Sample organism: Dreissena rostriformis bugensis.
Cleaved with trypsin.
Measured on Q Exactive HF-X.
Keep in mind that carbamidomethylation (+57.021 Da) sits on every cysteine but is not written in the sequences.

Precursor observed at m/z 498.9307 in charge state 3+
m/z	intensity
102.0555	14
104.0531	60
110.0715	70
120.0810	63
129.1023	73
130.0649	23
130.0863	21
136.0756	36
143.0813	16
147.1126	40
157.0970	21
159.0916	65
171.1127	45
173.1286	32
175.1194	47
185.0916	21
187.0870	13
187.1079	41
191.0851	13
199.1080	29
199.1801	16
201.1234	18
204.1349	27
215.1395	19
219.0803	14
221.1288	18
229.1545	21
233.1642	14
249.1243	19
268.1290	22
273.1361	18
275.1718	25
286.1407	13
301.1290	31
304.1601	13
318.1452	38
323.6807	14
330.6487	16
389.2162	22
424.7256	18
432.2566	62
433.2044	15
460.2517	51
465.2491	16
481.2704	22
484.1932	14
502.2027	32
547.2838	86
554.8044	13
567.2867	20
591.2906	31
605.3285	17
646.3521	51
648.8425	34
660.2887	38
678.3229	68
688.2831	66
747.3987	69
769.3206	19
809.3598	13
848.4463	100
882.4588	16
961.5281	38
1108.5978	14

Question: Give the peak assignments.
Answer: 848.4463 -> y7+ | 547.2838 -> y4+ | 747.3987 -> y6+ | 120.0810 -> immonium F | 432.2566 -> y3+ | 646.3521 -> y5+ | 175.1194 -> y1+ | 171.1127 -> a2+ | 961.5281 -> y8+ | 648.8425 -> y11++ | 199.1080 -> b2+ | 268.1290 -> b3-H2O+ | 481.2704 -> y8++ | 424.7256 -> y7++ | 605.3285 -> y10++ | 465.2491 -> y12+++ | 102.0555 -> immonium E | 323.6807 -> y5++ | 1108.5978 -> y9+ | 304.1601 -> y2+ | 286.1407 -> b3+ | 554.8044 -> y9++

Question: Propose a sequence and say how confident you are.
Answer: TPSTFLTTVDKER [99%]